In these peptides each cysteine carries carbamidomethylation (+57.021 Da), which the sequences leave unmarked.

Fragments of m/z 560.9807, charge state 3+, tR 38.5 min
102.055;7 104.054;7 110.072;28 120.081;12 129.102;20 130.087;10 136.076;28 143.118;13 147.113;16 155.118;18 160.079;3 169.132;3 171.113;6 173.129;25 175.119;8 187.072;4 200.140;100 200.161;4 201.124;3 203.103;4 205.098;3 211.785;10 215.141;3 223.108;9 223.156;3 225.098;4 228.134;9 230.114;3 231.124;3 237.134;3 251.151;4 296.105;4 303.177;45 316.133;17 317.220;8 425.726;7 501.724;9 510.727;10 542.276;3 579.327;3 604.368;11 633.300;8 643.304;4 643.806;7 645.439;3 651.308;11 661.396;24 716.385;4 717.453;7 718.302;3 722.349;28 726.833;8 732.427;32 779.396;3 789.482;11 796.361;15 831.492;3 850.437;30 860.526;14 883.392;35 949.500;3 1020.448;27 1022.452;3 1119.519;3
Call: KHIVDGEAVAGSSIGIK
Reliability: good
Could also be: nothing close
PTMs: none
Error: -0.2 ppm
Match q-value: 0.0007
Protein: Aconitate hydratase (Citrate hydro-lyase) (acnB, Q18A28)
Species: Clostridioides difficile
Residues the ladder does not order: K1-E7, S12-I14, G15-I16
Fragment ions:
102.055;7[E immonium] 104.054;7[n/a] 110.072;28[H immonium] 120.081;12[n/a] 129.102;20[y1-H2O] 130.087;10[y1-NH3] 136.076;28[n/a] 143.118;13[n/a] 147.113;16[y1] 155.118;18[n/a] 160.079;3[n/a] 169.132;3[n/a] 171.113;6[n/a] 173.129;25[n/a] 175.119;8[n/a] 187.072;4[n/a] 200.140;100[n/a] 200.161;4[n/a] 201.124;3[n/a] 203.103;4[n/a] 205.098;3[n/a] 211.785;10[n/a] 215.141;3[n/a] 223.108;9[n/a] 223.156;3[n/a] 225.098;4[n/a] 228.134;9[VAG internal] 230.114;3[n/a] 231.124;3[n/a] 237.134;3[n/a] 251.151;4[n/a] 296.105;4[n/a] 303.177;45[n/a] 316.133;17[n/a] 317.220;8[y3] 425.726;7[b8++] 501.724;9[n/a] 510.727;10[n/a] 542.276;3[n/a] 579.327;3[n/a] 604.368;11[y6] 633.300;8[n/a] 643.304;4[n/a] 643.806;7[n/a] 645.439;3[n/a] 651.308;11[n/a] 661.396;24[y7] 716.385;4[n/a] 717.453;7[n/a] 718.302;3[n/a] 722.349;28[n/a] 726.833;8[n/a] 732.427;32[y8] 779.396;3[b7] 789.482;11[n/a] 796.361;15[n/a] 831.492;3[y9] 850.437;30[b8] 860.526;14[n/a] 883.392;35[n/a] 949.500;3[b9] 1020.448;27[n/a] 1022.452;3[n/a] 1119.519;3[n/a]

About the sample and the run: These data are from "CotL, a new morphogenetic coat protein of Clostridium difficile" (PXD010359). Organism(s): Clostridioides difficile 630. Sample details: strain: 630; material: spores; extract: total spore proteins, urea 8 M. The proteins were cleaved with trypsin. Measured on Q Exactive HF (HCD).